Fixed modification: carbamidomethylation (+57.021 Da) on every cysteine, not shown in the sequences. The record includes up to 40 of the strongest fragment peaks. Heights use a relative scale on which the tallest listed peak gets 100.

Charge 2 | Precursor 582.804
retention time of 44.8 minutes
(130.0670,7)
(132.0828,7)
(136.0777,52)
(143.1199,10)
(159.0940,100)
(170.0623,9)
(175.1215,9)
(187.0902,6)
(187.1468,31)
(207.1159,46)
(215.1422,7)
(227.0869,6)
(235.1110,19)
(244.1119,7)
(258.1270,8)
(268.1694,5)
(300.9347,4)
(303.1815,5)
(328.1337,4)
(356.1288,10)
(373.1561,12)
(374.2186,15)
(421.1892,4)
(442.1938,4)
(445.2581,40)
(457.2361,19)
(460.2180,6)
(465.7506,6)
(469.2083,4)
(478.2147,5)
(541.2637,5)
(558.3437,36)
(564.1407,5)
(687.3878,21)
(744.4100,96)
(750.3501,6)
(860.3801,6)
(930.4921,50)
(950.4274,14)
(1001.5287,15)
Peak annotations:
175.1215	y1 +R
303.1815	y2 +Q
374.2186	y3 +A
445.2581	y4 +A
558.3437	y5 +I
687.3878	y6 +E
744.4100	y7 +G
930.4921	y8 +W
465.7506	y8^2
1001.5287	y9 +A
235.1110	b2 +YA
421.1892	b3 +W
478.2147	b4 +G
457.2361	y8-NH3^2
207.1159	a2
244.1119	WG internal
258.1270	AW internal
373.1561	WGE internal
136.0777	Y immonium
159.0940	W immonium
Peptide matches:
* YAWGEIAAQR	99%
PTMs: none | Formula: C53H77N15O15 | Calculated mass: 1163.5724 Da | Bonds covered: 9 of 9 | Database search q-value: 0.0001 | Neutral mass: 1163.593 Da | Residues the ladder does not order: none

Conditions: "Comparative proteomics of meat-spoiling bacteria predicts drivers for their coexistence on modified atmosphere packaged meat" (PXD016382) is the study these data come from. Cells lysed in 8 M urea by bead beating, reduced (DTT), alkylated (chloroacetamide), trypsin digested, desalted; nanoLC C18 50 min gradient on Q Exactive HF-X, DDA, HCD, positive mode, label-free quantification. Experimental condition: material: bacterial cells; medium: meat simulation medium; time: exponential growth phase. Digestion protease: trypsin. Acquired on Q Exactive HF-X with HCD.